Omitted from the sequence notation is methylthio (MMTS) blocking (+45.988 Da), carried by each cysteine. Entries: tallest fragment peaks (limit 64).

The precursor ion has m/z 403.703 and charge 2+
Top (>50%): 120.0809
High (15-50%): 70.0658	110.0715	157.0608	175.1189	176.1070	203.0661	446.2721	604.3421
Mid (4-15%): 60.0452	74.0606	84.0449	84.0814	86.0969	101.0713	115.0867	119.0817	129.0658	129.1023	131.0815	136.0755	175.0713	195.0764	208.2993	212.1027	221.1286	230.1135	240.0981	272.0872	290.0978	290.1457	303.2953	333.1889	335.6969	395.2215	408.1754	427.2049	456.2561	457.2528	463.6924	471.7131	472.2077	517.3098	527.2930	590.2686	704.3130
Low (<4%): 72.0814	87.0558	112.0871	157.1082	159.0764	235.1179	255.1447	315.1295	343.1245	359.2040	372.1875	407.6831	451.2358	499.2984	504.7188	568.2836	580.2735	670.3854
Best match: SDSALSAR
P(correct): 99%
Elemental formula: C31H55N11O14
Calculated monoisotopic mass: 805.3930 Da
Share of listed intensity explained: 27%
Backbone bonds with an ion: 5 of 7
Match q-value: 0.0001
Protein match: DNA topoisomerase 2-alpha (Top2a, Q01320)
Measured neutral mass: 805.391 Da
Stretches of unproven order: S1-D2, S6-A7
Ion assignments: 175.1189: y1+ | 446.2721: y4+ | 203.0661: b2+ | 604.3421: y6+ | 333.1889: y3+ | 86.0969: immonium L/I | 175.0713: a2+ | 517.3098: y5+ | 272.0872: b3-H2O+ | 60.0452: a1+ | 290.0978: b3+ | 343.1245: b4-H2O+ | 112.0871: immonium R-NH3 | 157.1082: y1-H2O+ | 499.2984: y5-H2O+

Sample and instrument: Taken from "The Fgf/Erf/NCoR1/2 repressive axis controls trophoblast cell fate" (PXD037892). The sample comes from Mus musculus. Experimental condition: strain: TSGFP trophoblast stem cell line; material: trophoblast stem cells; genotype: Tbl1x-3xFlag overexpression; treatment: PD0325901; dose: 3 µM; extract: anti-FLAG co-immunoprecipitation of nuclear extract, on-bead digest; method: Q Exactive HF. The digestion used trypsin. Fragmentation type: HCD.